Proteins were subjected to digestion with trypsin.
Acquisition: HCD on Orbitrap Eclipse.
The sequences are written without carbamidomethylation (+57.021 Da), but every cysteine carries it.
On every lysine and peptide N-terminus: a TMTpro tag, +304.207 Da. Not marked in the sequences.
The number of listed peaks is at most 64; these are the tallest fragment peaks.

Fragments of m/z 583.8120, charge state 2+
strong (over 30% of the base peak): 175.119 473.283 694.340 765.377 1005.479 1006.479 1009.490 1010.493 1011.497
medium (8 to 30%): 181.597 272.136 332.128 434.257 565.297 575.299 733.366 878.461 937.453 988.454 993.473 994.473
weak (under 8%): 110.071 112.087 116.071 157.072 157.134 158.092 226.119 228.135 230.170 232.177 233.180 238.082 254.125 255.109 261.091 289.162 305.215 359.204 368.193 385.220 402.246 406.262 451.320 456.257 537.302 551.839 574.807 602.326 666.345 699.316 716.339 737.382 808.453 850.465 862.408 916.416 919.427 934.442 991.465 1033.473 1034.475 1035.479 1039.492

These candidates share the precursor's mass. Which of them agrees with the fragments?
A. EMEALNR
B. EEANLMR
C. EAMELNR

Pick A, EMEALNR.

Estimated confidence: 0.99
Fragment matches: 765.377: b4, 473.283: y4, 175.119: y1, 694.340: b3, 733.366: y6, 272.136: y2-NH3, 434.257: b1, 878.461: b5, 565.297: b2, 575.299: p-NH3²⁺, 332.128: internal MEA, 666.345: a3, 158.092: y1-NH3, 289.162: y2, 385.220: y3-NH3, 602.326: y5, 574.807: p-H2O²⁺, 456.257: y4-NH3, 737.382: a4, 112.087: immonium R-NH3, 716.339: y6-NH3, 402.246: y3, 305.215: cleaved tag, 406.262: a1, 537.302: a2, 850.465: a5